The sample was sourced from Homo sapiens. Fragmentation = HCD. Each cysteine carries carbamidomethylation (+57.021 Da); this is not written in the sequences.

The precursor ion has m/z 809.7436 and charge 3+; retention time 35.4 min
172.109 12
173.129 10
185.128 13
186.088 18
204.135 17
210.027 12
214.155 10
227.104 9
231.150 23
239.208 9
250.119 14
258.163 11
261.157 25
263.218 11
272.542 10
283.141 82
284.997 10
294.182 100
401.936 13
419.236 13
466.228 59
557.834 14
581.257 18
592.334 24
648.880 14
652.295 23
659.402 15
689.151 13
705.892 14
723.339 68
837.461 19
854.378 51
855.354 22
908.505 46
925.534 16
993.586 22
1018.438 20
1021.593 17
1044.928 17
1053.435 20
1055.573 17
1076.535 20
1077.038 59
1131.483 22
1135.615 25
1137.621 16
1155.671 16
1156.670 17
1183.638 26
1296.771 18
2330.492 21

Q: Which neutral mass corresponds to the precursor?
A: That works out to 2426.209 Da: (m/z − 1.00728) × 3.

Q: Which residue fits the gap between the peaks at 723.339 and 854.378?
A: A gap of 131.039 fits methionine (M), residue mass 131.040.

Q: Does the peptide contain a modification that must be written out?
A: No reportable modification.

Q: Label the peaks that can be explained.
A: y2 294.182, y7 723.339, y4 466.228, y8 854.378, b10 1183.638, b10(2+) 592.334, y6 652.295, y10 1131.483, y19(2+) 1076.535, y5 581.257, a10 13C 1156.670, a10 1155.671, b12(2+) 705.892, b11(2+) 648.880, b2-H2O 258.163

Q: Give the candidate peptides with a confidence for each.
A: KFPNRLNLEAINYMAADGDFK
P(correct): 99%

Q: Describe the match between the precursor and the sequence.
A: The error is +1.5 ppm relative to the theoretical m/z of 809.7424.

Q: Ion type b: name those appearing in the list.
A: b10, b11 and b12.